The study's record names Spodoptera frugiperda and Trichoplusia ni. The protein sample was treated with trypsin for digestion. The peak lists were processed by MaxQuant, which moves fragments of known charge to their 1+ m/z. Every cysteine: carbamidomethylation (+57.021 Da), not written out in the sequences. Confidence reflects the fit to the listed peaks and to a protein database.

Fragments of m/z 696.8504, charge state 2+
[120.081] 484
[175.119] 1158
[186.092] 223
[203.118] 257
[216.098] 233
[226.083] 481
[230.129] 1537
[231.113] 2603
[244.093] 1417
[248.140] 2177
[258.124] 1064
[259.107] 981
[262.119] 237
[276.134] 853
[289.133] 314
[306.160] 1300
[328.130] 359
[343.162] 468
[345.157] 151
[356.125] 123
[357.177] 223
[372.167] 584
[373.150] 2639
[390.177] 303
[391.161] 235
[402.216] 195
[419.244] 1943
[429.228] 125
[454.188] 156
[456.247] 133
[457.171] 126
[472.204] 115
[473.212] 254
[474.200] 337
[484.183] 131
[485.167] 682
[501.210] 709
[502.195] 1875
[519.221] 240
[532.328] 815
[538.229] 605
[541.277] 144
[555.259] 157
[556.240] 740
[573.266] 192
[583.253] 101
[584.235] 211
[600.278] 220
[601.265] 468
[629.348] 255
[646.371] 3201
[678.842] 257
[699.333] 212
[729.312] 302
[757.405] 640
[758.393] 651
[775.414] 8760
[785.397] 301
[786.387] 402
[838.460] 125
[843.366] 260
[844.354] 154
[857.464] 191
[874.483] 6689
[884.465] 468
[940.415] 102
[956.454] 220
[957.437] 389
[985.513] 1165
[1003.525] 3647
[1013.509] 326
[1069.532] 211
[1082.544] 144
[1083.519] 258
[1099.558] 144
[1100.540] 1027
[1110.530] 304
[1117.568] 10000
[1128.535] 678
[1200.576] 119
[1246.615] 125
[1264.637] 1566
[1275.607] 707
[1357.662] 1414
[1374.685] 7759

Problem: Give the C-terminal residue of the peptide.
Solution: Arginine, written R.

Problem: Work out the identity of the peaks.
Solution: imm. F 120.081; y1 175.119; int(NE-CO) 216.098; int(NE-H2O) 226.083; int(NE) 244.093; a2 248.140; b2-H2O 258.124; b2-NH3 259.107; int(FN) 262.119; b2 276.134; y2-NH3 289.133; y2 306.160; int(NEV) 343.162; int(ENI) 357.177; b3-H2O 372.167; b3-NH3 373.150; b3 390.177; int(FNE) 391.161; y3-NH3 402.216; y3 419.244; y7-NH3(2+) 429.228; int(VENI) 456.247; int(NEVE) 472.204; b4-H2O 501.210; b4-NH3 502.195; b4 519.221; y4 532.328; b5-H2O 600.278; b5-NH3 601.265; y5-NH3 629.348; y5 646.371; y6-H2O 757.405; y6-NH3 758.393; y6 775.414; b7-H2O 843.366; b7-NH3 844.354; y7-NH3 857.464; y7 874.483; b8-H2O 956.454; b8-NH3 957.437; y8-H2O 985.513; y8 1003.525; b9-H2O 1069.532; y9-H2O 1099.558; y9-NH3 1100.540; y9 1117.568; b10-H2O 1200.576; y10 1264.637

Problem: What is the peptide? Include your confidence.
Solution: QFNEVENIIMR
Estimated confidence: almost certain, 99%

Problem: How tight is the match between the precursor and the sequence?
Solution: The calculated m/z comes out at 696.8506, for an error of -0.4 ppm.

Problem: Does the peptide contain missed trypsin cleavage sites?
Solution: Missed sites: 0.

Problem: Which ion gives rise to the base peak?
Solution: The ion observed at m/z 1117.568 is y9. It represents the last 9 residues (NEVENIIMR), charge 1+.